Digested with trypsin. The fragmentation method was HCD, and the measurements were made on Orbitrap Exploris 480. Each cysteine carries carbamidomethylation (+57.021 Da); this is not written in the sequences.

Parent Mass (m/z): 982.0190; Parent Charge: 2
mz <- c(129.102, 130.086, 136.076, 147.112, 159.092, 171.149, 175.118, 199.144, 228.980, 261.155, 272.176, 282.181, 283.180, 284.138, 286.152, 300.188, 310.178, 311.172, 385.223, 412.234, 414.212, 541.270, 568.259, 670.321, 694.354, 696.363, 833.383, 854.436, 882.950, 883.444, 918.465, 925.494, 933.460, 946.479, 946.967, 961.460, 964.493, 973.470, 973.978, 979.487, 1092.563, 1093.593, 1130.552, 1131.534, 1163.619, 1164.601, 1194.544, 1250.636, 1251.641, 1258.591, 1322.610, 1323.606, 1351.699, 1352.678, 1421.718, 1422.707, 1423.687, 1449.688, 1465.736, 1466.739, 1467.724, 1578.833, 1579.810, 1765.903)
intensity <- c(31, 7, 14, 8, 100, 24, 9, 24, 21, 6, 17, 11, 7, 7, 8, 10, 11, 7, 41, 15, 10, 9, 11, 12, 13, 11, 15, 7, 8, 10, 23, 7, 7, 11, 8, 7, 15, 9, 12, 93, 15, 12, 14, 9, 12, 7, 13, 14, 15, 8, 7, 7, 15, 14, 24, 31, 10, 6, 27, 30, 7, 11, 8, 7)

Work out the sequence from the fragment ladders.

Precursor m/z = 982.0190, charge = 2+, neutral mass = 1962.023 Da.

y series, read from the C-terminus, beginning at water plus a proton (19.018):
y1 147.112: +128.094 = K
y2 310.178: +163.066 = Y
y4 568.259: +258.081 = possibly E + E
y5 696.363: +128.104 = K
y7 979.487: +283.124 = possibly P + W
y8 1092.563: +113.076 = L/I
y9 1163.619: +71.056 = A
y10 1250.636: +87.017 = S
y11 1351.699: +101.063 = T
y12 1465.736: +114.037 = N
y13 1578.833: +113.097 = L/I
Mass difference, last y ion to MH+: 384.20 = a stretch that the mass alone does not identify

Series: b; read from: N-terminus; start: a proton (1.007):
b2 199.144: +198.137 = possibly V + V
b3 385.223: +186.079 = W

Sequence with mass gaps: [gap 198.137]WLNTSAL[gap 283.124]K[gap 258.081]YK. Leu and Ile weigh the same, so both are written L.

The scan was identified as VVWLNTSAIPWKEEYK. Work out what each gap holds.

198.137 = VV (calculated 198.137)
283.124 = PW (calculated 283.132)
258.081 = EE (calculated 258.085)
Its calculated mass is 1962.025 Da, and the precursor gives 1962.023.

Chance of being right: 0.99
Peak identities:
ion	m/z
y1-H2O	129.102
y1-NH3	130.086
imm(Y)	136.076
y1	147.112
imm(W)	159.092
a2	171.149
b2	199.144
internal AIP	282.181
internal PW	284.138
internal VW	286.152
y2	310.178
b3	385.223
internal PWK	412.234
internal WLN	414.212
y4	568.259
internal PWKEE	670.321
y5	696.363
internal PWKEEY	833.383
b8-NH3	854.436
y14++	882.950
y14++ isotope	883.444
y7-H2O	961.460
y7	979.487
y8	1092.563
y9	1163.619
y10	1250.636
y10 isotope	1251.641
y11	1351.699
y12	1465.736
y12 isotope	1466.739
y13	1578.833